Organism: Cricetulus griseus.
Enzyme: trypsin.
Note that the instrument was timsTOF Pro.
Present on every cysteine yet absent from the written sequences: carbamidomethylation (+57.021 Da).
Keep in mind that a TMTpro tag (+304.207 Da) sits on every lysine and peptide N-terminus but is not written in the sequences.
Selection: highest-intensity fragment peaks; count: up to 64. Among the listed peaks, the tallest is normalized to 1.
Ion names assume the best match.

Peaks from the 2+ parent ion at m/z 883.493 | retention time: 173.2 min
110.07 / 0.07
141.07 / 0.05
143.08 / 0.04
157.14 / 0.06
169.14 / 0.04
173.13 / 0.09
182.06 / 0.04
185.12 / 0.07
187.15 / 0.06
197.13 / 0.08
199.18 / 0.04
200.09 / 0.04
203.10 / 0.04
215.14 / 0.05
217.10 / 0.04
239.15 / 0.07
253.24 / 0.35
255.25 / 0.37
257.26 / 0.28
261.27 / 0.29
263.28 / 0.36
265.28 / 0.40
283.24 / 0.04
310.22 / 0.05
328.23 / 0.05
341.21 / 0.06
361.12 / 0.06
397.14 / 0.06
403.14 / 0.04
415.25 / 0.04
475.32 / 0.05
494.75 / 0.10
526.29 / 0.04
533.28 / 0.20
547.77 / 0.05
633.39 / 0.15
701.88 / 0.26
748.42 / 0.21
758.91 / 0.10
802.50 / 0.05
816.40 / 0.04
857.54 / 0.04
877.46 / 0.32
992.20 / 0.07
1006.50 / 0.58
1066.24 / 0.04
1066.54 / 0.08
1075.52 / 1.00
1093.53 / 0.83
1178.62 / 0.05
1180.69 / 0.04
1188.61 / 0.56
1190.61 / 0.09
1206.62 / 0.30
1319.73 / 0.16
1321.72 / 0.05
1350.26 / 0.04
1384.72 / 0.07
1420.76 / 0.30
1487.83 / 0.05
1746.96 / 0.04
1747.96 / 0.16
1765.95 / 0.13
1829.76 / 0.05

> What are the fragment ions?
475.32 [b2] | 633.39 [b4] | 748.42 [b5] | 877.46 [b6] | 1006.50 [b7] | 1093.53 [b8] | 1206.62 [b9] | 1420.76 [b11] | 215.14 [y2-18] | 328.23 [y3-18] | 1075.52 [b8-18] | 1188.61 [b9-18] | 1178.62 [a9] | 403.14 [internal-GTDE]

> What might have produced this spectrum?
GLGTDEESILTLLT - 99%

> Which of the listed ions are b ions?
b2, b4, b5, b6, b7, b8, b9 and b11.

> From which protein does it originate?
Annexin (H671_1g1311, A0A061IML2), residues 174 to 187; the same sequence is also encoded elsewhere (other genes: 1).

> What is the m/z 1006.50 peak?
m/z 1006.50 corresponds to b7, i.e. the first 7 residues (GLGTDEE), charge 1+.